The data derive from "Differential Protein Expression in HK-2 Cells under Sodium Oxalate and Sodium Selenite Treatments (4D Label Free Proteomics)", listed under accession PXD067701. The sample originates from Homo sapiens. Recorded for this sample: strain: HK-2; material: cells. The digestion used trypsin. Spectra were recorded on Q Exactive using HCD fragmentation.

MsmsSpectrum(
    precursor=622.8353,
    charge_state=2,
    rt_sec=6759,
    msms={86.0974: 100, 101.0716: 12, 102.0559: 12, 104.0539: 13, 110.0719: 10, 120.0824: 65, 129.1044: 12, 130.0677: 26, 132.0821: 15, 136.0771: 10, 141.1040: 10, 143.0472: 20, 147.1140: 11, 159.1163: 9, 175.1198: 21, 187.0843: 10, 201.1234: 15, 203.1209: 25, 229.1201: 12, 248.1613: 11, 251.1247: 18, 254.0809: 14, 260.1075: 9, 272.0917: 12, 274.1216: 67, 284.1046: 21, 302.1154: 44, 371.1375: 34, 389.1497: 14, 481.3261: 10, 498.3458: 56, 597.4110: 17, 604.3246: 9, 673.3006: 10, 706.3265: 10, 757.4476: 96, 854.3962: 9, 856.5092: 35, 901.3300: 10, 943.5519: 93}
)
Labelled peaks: 86.10 [L/I immonium] | 757.45 [y6] | 943.55 [y8] | 274.12 [a2] | 498.35 [y4] | 302.12 [b2] | 856.51 [y7] | 371.14 [b3-H2O] | 175.12 [y1] | 284.10 [b2-H2O] | 597.41 [y5] | 389.15 [b3] | 481.33 [y4-NH3] | 260.11 [int VC(cam)]
First choice: DWSVC(cam)VPLLR
Conf.: 99%
Explained intensity: 61%
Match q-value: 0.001
Measured neutral mass: 1243.656 Da
Stretches of unproven order: D1-W2, P7-L9